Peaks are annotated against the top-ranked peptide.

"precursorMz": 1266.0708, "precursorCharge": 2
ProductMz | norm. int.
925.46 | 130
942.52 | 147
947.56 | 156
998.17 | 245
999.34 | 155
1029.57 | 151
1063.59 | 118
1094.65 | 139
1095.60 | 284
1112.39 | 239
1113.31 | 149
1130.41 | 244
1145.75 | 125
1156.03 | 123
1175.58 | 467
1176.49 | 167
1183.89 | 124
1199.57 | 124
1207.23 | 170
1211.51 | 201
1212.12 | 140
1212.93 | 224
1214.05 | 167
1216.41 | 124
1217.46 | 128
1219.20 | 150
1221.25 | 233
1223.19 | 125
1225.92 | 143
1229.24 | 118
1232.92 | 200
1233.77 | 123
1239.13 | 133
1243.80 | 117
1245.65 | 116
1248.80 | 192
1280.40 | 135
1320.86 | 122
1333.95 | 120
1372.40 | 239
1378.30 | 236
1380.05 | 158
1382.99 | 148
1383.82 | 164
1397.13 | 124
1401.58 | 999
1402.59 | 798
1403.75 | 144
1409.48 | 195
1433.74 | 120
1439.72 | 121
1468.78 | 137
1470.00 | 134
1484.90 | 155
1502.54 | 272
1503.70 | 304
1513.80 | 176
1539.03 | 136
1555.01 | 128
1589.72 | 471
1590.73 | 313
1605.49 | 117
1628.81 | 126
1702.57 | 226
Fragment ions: 1401.58 (y_12), 1402.59 (y_12 isotope), 1589.72 (y_14), 1175.58 (y_10), 1590.73 (y_14 isotope), 1503.70 (y_13 isotope), 1502.54 (y_13), 1130.41 (b_9), 1112.39 (b_9-H2O), 1702.57 (y_15), 1176.49 (y_10 isotope), 947.56 (y_8), 1029.57 (b_8), 942.52 (b_7), 925.46 (b_7-NH3)
Putative peptide: NDYSYWLSTPEPMPMSM(+15.99)QPLK, probability 45% or NDYSYWLSTPEPMPM(+15.99)SMQPLK, probability 40% or NDYSYWLSTPEPM(+15.99)PMSMQPLK, probability 5%
The peaks do not settle the modification site.
Source protein: Collagen alpha-5(IV) chain (COL4A5, P29400)
Species: Homo sapiens
Precursor neutral mass: 2530.127 Da

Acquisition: Origin (species): Homo sapiens. Experimental condition: material: epiretinal membrane; clinical group: idiopathic epiretinal membrane. Peptides were generated by digestion with trypsin. Run on Orbitrap Fusion, fragmented with CID. Fragment masses are of low resolution, good to about 0.5 m/z.